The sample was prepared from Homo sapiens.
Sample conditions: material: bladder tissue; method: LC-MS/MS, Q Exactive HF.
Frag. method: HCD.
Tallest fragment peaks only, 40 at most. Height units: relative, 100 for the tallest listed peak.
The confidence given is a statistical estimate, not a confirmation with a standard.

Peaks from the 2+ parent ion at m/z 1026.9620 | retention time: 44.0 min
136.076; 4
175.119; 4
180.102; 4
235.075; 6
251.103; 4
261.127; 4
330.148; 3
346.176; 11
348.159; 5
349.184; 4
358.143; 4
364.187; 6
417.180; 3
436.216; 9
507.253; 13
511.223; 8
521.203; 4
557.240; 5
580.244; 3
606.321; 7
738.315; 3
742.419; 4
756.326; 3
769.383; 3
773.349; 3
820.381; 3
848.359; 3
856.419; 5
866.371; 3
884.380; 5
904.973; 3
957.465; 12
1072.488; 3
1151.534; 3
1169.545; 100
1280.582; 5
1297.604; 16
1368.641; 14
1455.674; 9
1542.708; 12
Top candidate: YSLM(+15.99)SSAQPDTSYVASSSR [0.99]
Formula: C85H133N23O34S
Monoisotopic mass: 2051.9106 Da
Error: -0.6 ppm
Explained intensity: 90%
Protein: Telomerase Cajal body protein 1 (WRAP53, Q9BUR4)
Position in protein: 232-250
Organism: Homo sapiens
Observed mass: 2051.909 Da
Residues whose order the peaks leave open: Y1-S2
Fragment assignments: y1 at 175.119 | y3 at 349.184 | y4 at 436.216 | y5 at 507.253 | y6 at 606.321 | y7 at 769.383 | y8 at 856.419 | y9 at 957.465 | y10 at 1072.488 | y11 at 1169.545 | y12 at 1297.604 | y13 at 1368.641 | y14 at 1455.674 | y15 at 1542.708 | b2 at 251.103 | b3 at 364.187 | b4 at 511.223 | b7 at 756.326 | b8 at 884.380 | y11-H2O at 1151.534 | y12-NH3 at 1280.582 | b3-H2O at 346.176 | b5-H2O at 580.244 | b7-H2O at 738.315 | b8-CH4SO at 820.381 | b8-H2O at 866.371 | internal M(+15.99)S at 235.075 | internal LM(+15.99) at 261.127 | internal SLM(+15.99)-H2O at 330.148 | internal SLM(+15.99) at 348.159 | imm Y at 136.076